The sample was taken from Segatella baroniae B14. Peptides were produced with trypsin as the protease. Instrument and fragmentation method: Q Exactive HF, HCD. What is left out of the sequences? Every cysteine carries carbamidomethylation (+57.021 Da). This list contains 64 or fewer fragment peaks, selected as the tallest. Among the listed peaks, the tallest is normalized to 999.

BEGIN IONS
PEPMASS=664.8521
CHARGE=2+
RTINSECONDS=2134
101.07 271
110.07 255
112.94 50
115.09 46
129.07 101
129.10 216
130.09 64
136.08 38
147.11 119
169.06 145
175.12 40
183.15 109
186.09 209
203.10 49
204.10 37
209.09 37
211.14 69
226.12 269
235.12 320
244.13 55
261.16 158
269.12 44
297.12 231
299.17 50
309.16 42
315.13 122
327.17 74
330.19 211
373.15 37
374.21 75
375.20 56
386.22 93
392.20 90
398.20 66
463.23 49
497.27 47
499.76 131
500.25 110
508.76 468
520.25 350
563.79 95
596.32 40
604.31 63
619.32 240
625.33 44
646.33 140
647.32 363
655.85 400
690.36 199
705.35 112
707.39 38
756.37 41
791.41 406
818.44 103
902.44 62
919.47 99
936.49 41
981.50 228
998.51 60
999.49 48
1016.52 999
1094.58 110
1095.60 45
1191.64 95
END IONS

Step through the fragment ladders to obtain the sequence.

The precursor at m/z 664.8521, charge 2+, has a neutral mass of 1327.690 Da.

y series | from C-terminus | start H2O + H+ (19.018):
y1 147.11: +128.09 = K
y2 261.16: +114.05 = N
y? 604.31: +343.15 = an unread stretch
y? 705.35: +101.04 = T
y? 818.44: +113.09 = L/I
y? 981.50: +163.06 = Y
y? 1094.58: +113.08 = L/I
y? 1191.64: +97.06 = P
MH+ - last y ion: 137.06 = H

Putting the steps together: HPLYLT{343.15}NK. This is not a full sequence. Any L could be I.

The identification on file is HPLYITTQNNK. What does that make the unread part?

Gap 343.15 -> TQN (343.149)
Its calculated mass is 1327.688 Da, and the precursor gives 1327.690.

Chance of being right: 99%
Peak identities: 101.07 Imm-Q, 110.07 Imm-H, 129.10 y1-H2O, 130.09 y1-NH3, 136.08 Imm-Y, 147.11 y1, 235.12 b2, 244.13 y2-NH3, 261.16 y2, 330.19 b3-H2O, 374.21 int. PLY, 596.32 y10^2+, 604.31 y5, 655.85 precursor-H2O^2+, 705.35 y6, 707.39 b6-H2O, 818.44 y7, 936.49 b8-H2O, 981.50 y8, 1094.58 y9, 1191.64 y10
Likely interfering peptide: EGQPQTAVGAMNK (2+), giving 315.13 b3, 392.20 y3, 463.23 y4, 520.25 y5, 619.32 y6, 690.36 y7, 791.41 y8, 919.47 y9, 1016.52 y10